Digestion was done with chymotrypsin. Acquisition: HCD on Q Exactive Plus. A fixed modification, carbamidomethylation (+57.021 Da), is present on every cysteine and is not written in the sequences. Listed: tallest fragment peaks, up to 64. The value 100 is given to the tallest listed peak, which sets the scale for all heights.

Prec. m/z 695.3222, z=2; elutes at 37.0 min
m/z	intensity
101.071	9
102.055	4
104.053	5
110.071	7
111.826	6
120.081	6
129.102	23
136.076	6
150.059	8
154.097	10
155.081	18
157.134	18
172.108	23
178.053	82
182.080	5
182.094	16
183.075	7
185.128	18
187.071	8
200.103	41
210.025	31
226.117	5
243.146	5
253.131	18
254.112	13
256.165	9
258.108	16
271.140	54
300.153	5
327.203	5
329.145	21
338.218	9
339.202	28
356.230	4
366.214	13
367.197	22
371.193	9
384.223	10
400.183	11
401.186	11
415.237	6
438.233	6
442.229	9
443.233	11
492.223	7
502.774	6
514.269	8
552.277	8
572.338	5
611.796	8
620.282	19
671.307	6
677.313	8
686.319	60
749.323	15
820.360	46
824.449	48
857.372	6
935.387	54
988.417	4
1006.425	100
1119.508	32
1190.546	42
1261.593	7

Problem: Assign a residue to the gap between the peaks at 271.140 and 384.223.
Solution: The distance between the peaks is 113.083, which fits the residue mass of leucine or isoleucine (L/I), 113.084.

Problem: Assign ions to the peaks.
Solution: 150.059: y1 +M | 492.223: y4 +RGE | 620.282: y5 +Q | 749.323: y6 +E | 820.360: y7 +A | 935.387: y8 +D | 1006.425: y9 +A | 1119.508: y10 +I | 1190.546: y11 +A | 1261.593: y12 +A | 200.103: b2 +QA | 271.140: b3 +A | 384.223: b4 +I | 988.417: y9-H2O | 182.094: b2-H2O | 183.075: b2-NH3 | 253.131: b3-H2O | 254.112: b3-NH3 | 366.214: b4-H2O | 367.197: b4-NH3 | 438.233: b5-NH3 | 552.277: b6-H2O | 611.796: b12-H2O²⁺ | 101.071: a1 | 172.108: a2 | 243.146: a3 | 356.230: a4 | 686.319: precursor-H2O²⁺ | 157.134: int. AI-CO | 185.128: int. AI | 187.071: int. AD | 256.165: int. AAI | 258.108: int. EQ | 300.153: int. IAD | 327.203: int. AAIA | 329.145: int. AEQ | 371.193: int. AIAD | 102.055: imm E | 104.053: imm M

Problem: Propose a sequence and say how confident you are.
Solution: QAAIADAEQRGEM [almost certain]

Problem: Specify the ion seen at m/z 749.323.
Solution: The peak at m/z 749.323 is the ion y6, which here means the last 6 residues (EQRGEM), charge 1+.

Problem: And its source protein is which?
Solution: Keratin, type II cytoskeletal 6A (KRT6A, P02538), residues 406 to 418; number of other genes with the same peptide: 2.